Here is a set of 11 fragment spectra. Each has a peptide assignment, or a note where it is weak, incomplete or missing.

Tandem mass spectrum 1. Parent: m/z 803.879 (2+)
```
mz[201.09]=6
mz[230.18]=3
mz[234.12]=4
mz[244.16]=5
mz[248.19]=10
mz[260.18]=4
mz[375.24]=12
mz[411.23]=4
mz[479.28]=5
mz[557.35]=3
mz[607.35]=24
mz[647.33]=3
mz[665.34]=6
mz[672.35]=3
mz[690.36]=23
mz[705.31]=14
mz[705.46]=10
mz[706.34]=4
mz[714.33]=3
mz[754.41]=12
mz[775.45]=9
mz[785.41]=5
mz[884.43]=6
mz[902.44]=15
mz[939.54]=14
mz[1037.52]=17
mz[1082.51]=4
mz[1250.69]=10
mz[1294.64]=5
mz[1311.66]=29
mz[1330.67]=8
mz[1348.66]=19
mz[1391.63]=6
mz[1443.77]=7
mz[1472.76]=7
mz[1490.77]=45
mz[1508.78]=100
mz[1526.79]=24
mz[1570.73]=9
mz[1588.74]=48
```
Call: EEPVDSR[Label:13C(6)]T[Phospho]PVTER[Label:13C(6)] (medium); or EEPVDS[Phospho]R[Label:13C(6)]TPVTER[Label:13C(6)] (very low)
These differ only in where the modification sits.
Assignments, assuming the first:
mz,ion
411.23,y3+
607.35,y5+
690.36,y12-H3PO4++
902.44,b8-H3PO4+
939.54,y8-H3PO4+
1037.52,y8+
1250.69,y11-H3PO4+
1330.67,y11-H2O+
1348.66,y11+

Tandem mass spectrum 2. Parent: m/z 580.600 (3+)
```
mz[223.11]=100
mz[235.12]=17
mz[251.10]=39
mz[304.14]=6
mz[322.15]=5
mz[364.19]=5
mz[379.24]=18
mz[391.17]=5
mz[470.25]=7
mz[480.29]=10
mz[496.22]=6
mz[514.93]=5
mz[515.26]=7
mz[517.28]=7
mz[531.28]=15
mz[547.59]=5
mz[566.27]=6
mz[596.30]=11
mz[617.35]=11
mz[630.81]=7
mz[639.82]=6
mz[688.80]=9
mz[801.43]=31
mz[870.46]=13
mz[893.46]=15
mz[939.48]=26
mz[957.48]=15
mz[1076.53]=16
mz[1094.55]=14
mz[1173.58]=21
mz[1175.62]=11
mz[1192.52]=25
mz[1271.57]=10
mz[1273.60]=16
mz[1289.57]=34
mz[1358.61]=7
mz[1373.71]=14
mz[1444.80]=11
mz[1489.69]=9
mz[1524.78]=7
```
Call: SYISPHSS[Phospho]PSHTPTR[Label:13C(6)] (fairly high)
Calculated monoisotopic mass: 1738.7771 Da
Backbone bonds with an ion: 8 of 14
Assignments:
mz,ion
223.11,a2+
235.12,int PH
251.10,b2+
304.14,int SPH-H2O
322.15,int SPH
364.19,b3+
379.24,y3+
480.29,y4+
596.30,y11-H3PO4++
617.35,y5+
639.82,y12-H3PO4++
688.80,y12++
801.43,y7+
870.46,y8-H3PO4+
957.48,y9-H3PO4+
1094.55,y10-H3PO4+
1192.52,y10+
1271.57,y11-H2O+
1289.57,y11+
1358.61,y12-H2O+
1489.69,y13+

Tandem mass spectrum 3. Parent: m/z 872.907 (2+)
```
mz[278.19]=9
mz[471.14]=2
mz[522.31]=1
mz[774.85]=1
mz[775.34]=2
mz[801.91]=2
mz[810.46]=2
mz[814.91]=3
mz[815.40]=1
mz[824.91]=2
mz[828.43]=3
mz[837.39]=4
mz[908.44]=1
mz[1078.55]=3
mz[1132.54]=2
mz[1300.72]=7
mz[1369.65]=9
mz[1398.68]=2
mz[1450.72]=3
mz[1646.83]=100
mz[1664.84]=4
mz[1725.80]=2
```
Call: SGSDAGEAR[Label:13C(6)]PPTPAS[Phospho]PR[Label:13C(6)] (fairly high)
Calculated monoisotopic mass: 1743.7980 Da
Backbone bonds with an ion: 4 of 16
Assignments:
mz,ion
278.19,y2+
522.31,y10-H3PO4++
810.46,y8-H3PO4+
837.39,b9+
908.44,y8+
1132.54,b12+
1300.72,y13-H3PO4+
1369.65,b15-H3PO4+
1398.68,y13+

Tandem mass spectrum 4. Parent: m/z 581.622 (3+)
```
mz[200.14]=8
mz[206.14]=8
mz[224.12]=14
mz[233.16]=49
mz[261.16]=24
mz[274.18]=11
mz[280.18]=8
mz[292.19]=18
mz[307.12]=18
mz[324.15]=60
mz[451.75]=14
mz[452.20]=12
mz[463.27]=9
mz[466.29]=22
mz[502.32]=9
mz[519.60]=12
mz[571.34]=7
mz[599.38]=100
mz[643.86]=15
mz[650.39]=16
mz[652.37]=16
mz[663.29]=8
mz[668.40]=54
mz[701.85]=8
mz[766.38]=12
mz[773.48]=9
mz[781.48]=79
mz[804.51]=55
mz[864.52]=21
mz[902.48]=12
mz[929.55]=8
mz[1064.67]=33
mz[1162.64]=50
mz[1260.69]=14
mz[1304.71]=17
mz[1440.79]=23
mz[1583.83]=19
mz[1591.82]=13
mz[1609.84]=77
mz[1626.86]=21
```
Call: WHQVETT[Phospho]PLR[Label:13C(6)]EEK[Label:2H(4)] (fairly high)
Calculated monoisotopic mass: 1741.8434 Da
Backbone bonds with an ion: 6 of 12
Assignments:
mz,ion
280.18,y2+
324.15,b2+
452.20,b3+
519.60,y12+++
571.34,y4+
663.29,b5-NH3+
701.85,y11-NH3++
781.48,y6+
864.52,y7-H3PO4+

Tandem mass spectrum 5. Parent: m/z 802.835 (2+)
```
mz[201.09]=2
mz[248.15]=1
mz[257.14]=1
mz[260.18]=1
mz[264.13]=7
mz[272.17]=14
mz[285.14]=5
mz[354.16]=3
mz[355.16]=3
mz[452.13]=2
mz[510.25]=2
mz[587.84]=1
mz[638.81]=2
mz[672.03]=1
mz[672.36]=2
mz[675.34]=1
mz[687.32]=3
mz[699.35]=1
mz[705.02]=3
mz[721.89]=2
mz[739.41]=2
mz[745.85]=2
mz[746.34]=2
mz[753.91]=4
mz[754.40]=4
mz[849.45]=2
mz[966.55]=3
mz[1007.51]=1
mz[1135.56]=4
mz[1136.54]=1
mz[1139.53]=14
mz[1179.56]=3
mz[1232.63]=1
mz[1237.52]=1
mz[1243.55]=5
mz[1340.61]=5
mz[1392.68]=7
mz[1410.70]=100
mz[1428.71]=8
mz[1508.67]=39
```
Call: S[Phospho]PPPESM[Oxidation]DTPTSTR[Label:13C(6)] (low)
Assignments:
mz,ion
264.13,b3-H3PO4+
1179.56,y11-CH4SO+
1243.55,y11+
1340.61,y12+

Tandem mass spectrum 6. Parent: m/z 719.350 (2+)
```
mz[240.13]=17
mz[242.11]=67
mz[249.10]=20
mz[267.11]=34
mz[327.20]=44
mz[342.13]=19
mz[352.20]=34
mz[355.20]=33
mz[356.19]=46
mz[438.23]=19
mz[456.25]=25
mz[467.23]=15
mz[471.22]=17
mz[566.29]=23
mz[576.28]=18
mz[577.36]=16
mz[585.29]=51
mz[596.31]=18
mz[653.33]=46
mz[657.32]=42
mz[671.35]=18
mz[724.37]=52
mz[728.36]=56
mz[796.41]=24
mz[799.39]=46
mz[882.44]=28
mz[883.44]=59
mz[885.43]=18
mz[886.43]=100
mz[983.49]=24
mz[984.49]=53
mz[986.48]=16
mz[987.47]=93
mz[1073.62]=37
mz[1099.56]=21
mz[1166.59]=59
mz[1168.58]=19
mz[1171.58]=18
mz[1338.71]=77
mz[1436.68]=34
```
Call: unidentified

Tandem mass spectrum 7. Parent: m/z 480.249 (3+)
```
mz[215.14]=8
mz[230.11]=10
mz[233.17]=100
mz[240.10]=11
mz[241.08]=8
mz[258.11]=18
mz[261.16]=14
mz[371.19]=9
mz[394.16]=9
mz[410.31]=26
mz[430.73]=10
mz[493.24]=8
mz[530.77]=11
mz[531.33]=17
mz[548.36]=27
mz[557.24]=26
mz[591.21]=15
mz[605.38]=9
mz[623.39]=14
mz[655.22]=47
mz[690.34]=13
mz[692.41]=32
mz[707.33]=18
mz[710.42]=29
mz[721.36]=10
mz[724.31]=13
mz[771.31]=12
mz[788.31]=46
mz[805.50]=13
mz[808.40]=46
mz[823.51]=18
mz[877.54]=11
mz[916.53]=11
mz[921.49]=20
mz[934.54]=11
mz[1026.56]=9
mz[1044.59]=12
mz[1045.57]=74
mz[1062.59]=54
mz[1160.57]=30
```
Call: FIQELSGSS[Phospho]PK[Label:2H(4)]R[Label:13C(6)] (medium); or FIQELSGS[Phospho]SPK[Label:2H(4)]R[Label:13C(6)] (very low)
These differ only in where the modification sits.
Assignments, assuming the first:
mz,ion
233.17,a2+
261.16,b2+
371.19,int IQE
410.31,y3+
623.39,y6-H3PO4+
710.42,y7-H3PO4+
721.36,y6+
808.40,y7+
823.51,y8-H3PO4+
921.49,y8+
1160.57,y10-H2O+

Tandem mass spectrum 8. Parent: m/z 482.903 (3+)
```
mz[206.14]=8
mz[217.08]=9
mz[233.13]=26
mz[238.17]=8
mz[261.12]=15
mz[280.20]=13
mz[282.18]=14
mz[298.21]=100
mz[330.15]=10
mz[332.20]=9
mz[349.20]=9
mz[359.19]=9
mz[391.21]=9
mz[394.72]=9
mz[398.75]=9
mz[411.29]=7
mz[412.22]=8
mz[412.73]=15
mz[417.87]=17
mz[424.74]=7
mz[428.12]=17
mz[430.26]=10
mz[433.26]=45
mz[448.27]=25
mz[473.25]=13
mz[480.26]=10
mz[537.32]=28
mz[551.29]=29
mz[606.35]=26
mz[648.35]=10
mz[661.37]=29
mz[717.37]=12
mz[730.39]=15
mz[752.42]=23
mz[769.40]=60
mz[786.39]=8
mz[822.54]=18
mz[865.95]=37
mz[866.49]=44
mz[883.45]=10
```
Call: SEK[Label:2H(4)]VPSS[Phospho]PAEAEK[Label:2H(4)] (fairly high)
Calculated monoisotopic mass: 1445.6891 Da
Backbone bonds with an ion: 6 of 12
Assignments:
mz,ion
217.08,b2+
349.20,b3+
359.19,y7-H3PO4++
430.26,b4-H2O+
448.27,b4+
480.26,y4+
551.29,y5+
648.35,y6+
717.37,y7-H3PO4+

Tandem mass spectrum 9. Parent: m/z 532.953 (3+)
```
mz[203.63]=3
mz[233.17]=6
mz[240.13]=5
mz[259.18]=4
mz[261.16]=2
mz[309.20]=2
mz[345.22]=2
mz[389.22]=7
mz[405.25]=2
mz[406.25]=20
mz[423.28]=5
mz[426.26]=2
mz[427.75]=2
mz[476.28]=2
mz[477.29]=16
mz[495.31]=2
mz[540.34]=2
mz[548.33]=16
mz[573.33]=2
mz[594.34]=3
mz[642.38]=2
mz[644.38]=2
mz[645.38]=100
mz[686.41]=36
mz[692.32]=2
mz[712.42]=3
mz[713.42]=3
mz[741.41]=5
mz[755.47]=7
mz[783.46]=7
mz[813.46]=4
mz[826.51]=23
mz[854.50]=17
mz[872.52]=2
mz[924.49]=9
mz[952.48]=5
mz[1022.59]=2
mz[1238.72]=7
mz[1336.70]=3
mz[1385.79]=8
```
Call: LFR[Label:13C(6)]PPS[Phospho]PAPAAPGAR[Label:13C(6)] (high)
Calculated monoisotopic mass: 1595.8376 Da
Backbone bonds with an ion: 8 of 14
Assignments:
mz,ion
203.63,y4++
233.17,a2+
240.13,int APA
261.16,b2+
309.20,y3+
389.22,y4-NH3+
406.25,y4+
423.28,b3+
427.75,b8-H3PO4++
476.28,b9-H3PO4++
477.29,y5+
548.33,y6+
645.38,y7+
686.41,b6-H3PO4+
783.46,b7-H3PO4+
813.46,y9+
854.50,b8-H3PO4+
924.49,a8+
952.48,b8+
1022.59,b10-H3PO4+
1238.72,y13-H3PO4+
1336.70,y13+
1385.79,y14-H3PO4+

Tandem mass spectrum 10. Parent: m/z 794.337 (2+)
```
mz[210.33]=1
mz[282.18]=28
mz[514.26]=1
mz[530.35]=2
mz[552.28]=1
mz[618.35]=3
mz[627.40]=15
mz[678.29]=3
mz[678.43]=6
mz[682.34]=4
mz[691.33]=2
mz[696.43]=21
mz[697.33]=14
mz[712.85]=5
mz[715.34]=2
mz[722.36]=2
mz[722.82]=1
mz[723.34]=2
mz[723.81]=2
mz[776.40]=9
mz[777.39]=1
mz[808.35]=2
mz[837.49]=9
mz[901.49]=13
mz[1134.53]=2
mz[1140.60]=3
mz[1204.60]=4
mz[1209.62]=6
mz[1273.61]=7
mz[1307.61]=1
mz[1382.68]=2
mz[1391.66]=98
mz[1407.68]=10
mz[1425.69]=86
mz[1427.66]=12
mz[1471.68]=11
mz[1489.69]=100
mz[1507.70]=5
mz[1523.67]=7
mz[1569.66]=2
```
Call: T[Phospho]DSTSDGR[Label:13C(6)]PAWM[Oxidation]R[Label:13C(6)] (low); or TDS[Phospho]TSDGR[Label:13C(6)]PAWM[Oxidation]R[Label:13C(6)] (very low)
These differ only in where the modification sits.
Assignments, assuming the first:
mz,ion
552.28,y9++
618.35,y5-CH4SO+
682.34,y5+
808.35,b8-H3PO4+
837.49,y7-CH4SO+
901.49,y7+
1140.60,y10-CH4SO+
1204.60,y10+
1273.61,y11-H2O+

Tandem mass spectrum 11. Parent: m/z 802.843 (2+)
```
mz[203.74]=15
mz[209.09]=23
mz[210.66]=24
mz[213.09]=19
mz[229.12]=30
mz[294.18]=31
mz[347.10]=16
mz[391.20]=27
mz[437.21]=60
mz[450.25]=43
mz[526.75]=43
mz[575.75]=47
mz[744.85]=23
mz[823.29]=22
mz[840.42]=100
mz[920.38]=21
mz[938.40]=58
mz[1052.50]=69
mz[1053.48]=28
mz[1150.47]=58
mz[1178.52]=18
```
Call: EPLDPDPSHS[Phospho]PSDK[Label:2H(4)] (low); or EPLDPDPS[Phospho]HSPSDK[Label:2H(4)] (very low)
These differ only in where the modification sits.
Assignments, assuming the first:
mz,ion
209.09,b2-H2O+
213.09,int DP
229.12,int LD
437.21,b4-H2O+
450.25,y4+
526.75,y10-H3PO4++
575.75,y10++
840.42,y8-H3PO4+
920.38,y8-H2O+
938.40,y8+
1052.50,y10-H3PO4+
1150.47,y10+

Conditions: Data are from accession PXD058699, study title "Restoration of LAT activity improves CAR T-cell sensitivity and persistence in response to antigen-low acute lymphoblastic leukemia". Sample source (organism): Homo sapiens. Proteolysis was carried out with trypsin. Recorded on Q Exactive HF-X. Note that fragments of known charge are reported as if singly charged.